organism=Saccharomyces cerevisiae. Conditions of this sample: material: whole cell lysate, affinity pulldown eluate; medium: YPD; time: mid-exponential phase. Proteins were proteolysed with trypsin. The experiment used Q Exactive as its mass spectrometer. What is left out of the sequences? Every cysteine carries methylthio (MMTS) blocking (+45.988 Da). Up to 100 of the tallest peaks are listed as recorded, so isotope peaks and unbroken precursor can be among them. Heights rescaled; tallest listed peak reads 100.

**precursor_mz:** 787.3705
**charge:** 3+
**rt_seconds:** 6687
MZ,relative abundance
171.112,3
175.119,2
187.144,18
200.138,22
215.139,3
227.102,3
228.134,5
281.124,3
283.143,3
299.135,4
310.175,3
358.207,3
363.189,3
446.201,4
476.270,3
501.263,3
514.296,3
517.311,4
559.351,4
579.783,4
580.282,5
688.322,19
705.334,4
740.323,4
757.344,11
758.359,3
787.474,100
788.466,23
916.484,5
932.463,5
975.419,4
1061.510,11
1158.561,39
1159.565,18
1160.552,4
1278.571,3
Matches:
- NITNDQAPSNFPENLNDLSEK [0.90]
Error: -1.3 ppm; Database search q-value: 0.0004; From protein: U3 small nucleolar RNA-associated protein 22 (UTP22, P53254); Species: Saccharomyces cerevisiae
Fragment assignments:
* 187.144 = internal IT-CO
* 200.138 = a2
* 215.139 = internal IT
* 227.102 = internal PE
* 228.134 = b2
* 281.124 = internal PSN-H2O
* 299.135 = internal PSN
* 363.189 = y3
* 446.201 = internal PSNF
* 476.270 = y4
* 579.783 = y10++
* 580.282 = y10++ isotope
* 705.334 = y6
* 740.323 = b7-NH3
* 757.344 = b7
* 932.463 = y8
* 1061.510 = y9
* 1158.561 = y10
* 1159.565 = y10 isotope